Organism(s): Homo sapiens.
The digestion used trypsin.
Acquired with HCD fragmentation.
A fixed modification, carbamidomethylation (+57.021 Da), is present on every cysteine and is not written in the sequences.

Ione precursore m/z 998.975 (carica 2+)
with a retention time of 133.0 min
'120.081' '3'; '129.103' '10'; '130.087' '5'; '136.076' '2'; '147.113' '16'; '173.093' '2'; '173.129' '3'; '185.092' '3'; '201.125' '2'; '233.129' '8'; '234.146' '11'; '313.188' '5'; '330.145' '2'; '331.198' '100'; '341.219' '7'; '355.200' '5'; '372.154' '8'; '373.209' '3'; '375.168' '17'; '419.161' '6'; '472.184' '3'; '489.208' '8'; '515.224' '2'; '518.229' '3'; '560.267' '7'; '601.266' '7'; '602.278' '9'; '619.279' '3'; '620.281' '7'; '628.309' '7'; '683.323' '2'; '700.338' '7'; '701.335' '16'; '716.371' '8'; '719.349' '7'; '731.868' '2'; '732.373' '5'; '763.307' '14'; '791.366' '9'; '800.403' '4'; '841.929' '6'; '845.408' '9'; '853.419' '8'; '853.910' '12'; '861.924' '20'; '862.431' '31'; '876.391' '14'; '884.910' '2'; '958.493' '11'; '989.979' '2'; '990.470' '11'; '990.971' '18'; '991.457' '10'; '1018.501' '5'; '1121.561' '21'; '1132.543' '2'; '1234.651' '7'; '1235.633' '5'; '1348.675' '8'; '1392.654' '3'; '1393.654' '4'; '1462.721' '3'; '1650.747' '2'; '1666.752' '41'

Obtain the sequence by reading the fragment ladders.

Charge 2+ and m/z 998.975 put the neutral mass of the precursor at 1995.935 Da.

y fragments, read from the C-terminus, starting with one water and one proton (19.018):
y1 147.113: +128.095 = K
y2 234.146: +87.033 = S
y3 331.198: +97.052 = P
y ion 560.267: +229.069 = maybe D + N; order not shown
y ion 716.371: +156.104 = R
y ion 845.408: +129.037 = E
y ion 958.493: +113.085 = L/I
y ion 1121.561: +163.068 = Y
y ion 1234.651: +113.090 = L/I
y ion 1348.675: +114.024 = N
y ion 1462.721: +114.046 = N
Subtract the last y ion from the whole peptide (MH+): 534.22 = a gap that this step does not resolve

Series: b; read from: N-terminus; start: a proton (1.007):
b ion 372.154: +371.147 = a gap that this step does not resolve
b ion 763.307: +391.153 = a gap that this step does not resolve
b ion 876.391: +113.084 = L/I
b ion 1666.752: +790.361 = a gap that this step does not resolve
Remainder from the last b ion to MH+ minus water: 312.18 = a gap that this step does not resolve

Between the cleavages of b 372.154 and y 1462.721, by the precursor mass: 163.08 = Y

From these steps alone: (371.147 Da)YNNLYLER(229.069 Da)PSK. L stands for leucine or isoleucine, which have the same mass.

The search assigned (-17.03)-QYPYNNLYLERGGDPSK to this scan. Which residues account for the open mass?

(-17.03)-QYP weighs 371.148, for the gap of 371.147.
GGD weighs 229.070, for the gap of 229.069.
Whole peptide: calculated 1995.933 Da, measured 1995.935.

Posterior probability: 99%
Peak annotations:
y(1)-H2O+ 129.103
y(1)-NH3+ 130.087
Y immonium 136.076
y(1)+ 147.113
int. PS 185.092
y(2)+ 234.146
y(3)-H2O+ 313.188
y(3)+ 331.198
b(3)+ 372.154
int. PYN 375.168
int. PYNN 489.208
y(6)+ 560.267
y(7)+ 716.371
b(11)++ 719.349
y(13)++ 731.868
b(6)+ 763.307
y(8)+ 845.408
y(15)-NH3++ 853.419
y(15)++ 861.924
y(15)++ iso1 862.431
b(7)+ 876.391
y(9)+ 958.493
prec-H2O++ 989.979
prec-NH3++ 990.470
prec-NH3++ iso1 990.971
y(10)+ 1121.561
y(11)+ 1234.651
y(12)+ 1348.675
y(13)+ 1462.721
b(14)+ 1666.752